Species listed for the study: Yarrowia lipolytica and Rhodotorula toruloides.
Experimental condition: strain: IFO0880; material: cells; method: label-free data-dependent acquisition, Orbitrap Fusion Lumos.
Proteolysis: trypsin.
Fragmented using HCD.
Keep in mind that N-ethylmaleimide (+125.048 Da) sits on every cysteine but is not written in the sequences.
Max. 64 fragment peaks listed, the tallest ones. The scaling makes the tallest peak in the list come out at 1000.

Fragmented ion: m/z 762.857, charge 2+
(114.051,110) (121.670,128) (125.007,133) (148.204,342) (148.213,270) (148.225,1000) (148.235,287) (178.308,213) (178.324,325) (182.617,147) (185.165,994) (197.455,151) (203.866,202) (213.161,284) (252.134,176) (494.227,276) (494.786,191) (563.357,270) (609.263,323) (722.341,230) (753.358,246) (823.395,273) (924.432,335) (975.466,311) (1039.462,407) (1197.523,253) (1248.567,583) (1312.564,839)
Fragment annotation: y4 = 494.227, y5 = 609.263, y6 = 722.341, y7 = 823.395, y8 = 924.432, y9 = 1039.462, y11 = 1197.523, y12 = 1312.564, b2 = 213.161, y9-CH4SO = 975.466, y12-CH4SO = 1248.567, a2 = 185.165
Suggested sequence: VIDGTDTTLDAM(+15.99)EK
Probability: 99%
Mods: oxidation on M12; Formula: C62H105N15O27S; Calculated monoisotopic mass: 1523.7025 Da; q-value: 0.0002; Precursor neutral mass: 1523.699 Da; Residues the ladder does not order: V1-I2, G4-T5, A11-K14